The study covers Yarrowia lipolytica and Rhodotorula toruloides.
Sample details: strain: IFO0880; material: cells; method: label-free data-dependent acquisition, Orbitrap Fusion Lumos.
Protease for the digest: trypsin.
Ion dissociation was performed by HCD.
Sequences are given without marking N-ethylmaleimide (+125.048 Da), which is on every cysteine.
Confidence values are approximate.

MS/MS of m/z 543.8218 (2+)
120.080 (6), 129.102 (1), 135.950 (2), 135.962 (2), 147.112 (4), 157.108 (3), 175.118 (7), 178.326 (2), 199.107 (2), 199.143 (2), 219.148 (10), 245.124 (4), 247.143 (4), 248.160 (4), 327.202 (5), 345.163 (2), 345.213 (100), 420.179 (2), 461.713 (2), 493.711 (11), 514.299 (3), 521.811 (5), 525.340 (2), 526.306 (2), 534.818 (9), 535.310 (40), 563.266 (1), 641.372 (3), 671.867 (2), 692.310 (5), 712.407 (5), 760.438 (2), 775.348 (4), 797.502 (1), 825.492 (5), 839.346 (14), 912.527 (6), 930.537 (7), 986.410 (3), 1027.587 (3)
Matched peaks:
mz,ion
175.118,y1
760.438,y7
930.537,y9
641.372,b6
712.407,b7
825.492,b8
912.527,b9
157.108,y1-18
245.124,y2-17
797.502,a8
534.818,parent-18^2+
535.310,parent-17^2+
Assignment: RGLTNVAISR, 99%
Precursor mass error: -1.4 ppm
Bond coverage: 6 of 9
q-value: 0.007
Neutral mass: 1085.629 Da
Likely also present: VFM[Oxidation]EDEATK [z=2] - y1 147.112, b2 247.143, y2 248.160, y5 563.266, y6 692.310, y7 839.346, y8 986.410